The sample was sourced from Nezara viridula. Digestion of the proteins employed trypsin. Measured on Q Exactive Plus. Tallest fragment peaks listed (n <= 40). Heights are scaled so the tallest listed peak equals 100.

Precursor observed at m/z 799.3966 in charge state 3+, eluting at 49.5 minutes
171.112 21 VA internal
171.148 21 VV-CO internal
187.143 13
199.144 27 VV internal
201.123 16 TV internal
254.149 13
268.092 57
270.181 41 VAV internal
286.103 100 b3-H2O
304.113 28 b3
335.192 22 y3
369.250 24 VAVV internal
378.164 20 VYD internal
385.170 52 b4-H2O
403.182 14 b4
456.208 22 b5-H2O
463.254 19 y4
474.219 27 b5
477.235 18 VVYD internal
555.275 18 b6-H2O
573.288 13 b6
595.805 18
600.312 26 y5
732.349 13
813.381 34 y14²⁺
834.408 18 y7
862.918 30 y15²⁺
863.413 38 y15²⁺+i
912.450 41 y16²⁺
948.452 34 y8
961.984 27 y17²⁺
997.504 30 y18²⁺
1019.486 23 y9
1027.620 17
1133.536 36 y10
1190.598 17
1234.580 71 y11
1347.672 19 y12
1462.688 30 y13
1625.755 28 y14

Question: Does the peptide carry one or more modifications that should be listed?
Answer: Negative.

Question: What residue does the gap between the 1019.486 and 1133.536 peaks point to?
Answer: Gap 114.050: asparagine (N), residue mass 114.043.

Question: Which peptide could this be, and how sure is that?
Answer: DSTVAVVVYDITNANSFHQTSK (prob. 0.99)

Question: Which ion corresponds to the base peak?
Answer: m/z 286.103 represents b3-H2O, namely the first 3 residues (DST), charge 1+ after loss of water.

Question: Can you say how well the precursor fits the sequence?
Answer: With a calculated m/z of 799.3958, the error comes to +1.0 ppm.

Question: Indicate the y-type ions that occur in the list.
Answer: y3, y4, y5, y7, y8, y9, y10, y11, y12, y13, y14, y15, y16, y17 and y18.